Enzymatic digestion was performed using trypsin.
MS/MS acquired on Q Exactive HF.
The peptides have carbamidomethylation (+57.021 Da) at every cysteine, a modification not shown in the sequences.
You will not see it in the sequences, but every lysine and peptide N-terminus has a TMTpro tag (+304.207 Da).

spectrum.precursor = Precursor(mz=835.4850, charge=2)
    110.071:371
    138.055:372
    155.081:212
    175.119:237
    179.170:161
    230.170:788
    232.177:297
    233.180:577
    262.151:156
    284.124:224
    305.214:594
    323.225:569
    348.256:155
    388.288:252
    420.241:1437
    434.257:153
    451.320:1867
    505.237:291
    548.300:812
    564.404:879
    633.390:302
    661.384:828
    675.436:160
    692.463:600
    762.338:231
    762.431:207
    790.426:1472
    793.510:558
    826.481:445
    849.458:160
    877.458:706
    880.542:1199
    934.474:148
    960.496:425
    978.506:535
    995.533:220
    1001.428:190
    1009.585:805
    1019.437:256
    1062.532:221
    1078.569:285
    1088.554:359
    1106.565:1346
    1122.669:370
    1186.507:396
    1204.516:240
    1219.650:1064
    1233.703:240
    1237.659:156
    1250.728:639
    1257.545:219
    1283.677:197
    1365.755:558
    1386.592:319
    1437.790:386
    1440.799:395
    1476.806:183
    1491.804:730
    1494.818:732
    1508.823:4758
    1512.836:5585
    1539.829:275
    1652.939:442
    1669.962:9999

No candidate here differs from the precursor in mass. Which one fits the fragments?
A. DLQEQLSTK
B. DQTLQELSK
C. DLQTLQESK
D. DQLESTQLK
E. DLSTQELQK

D, i.e. DQLESTQLK. Looking at matched b and y ions, we get 8 for A, 7 for B, 7 for C, 16 for D and 7 for E.

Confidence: near certain
Peak identities:
ion	m/z
whole tag	305.214
b1	420.241
y1	451.320
b2	548.300
y2	564.404
a3	633.390
b3	661.384
y3-NH3	675.436
y3	692.463
a4	762.431
b4	790.426
y4	793.510
parent-H2O++	826.481
a5	849.458
b5	877.458
y5	880.542
b6-H2O	960.496
b6	978.506
y6	1009.585
a7	1078.569
b7-H2O	1088.554
b7	1106.565
y7	1122.669
b8	1219.650
y8-NH3	1233.703
y8	1250.728
parent	1669.962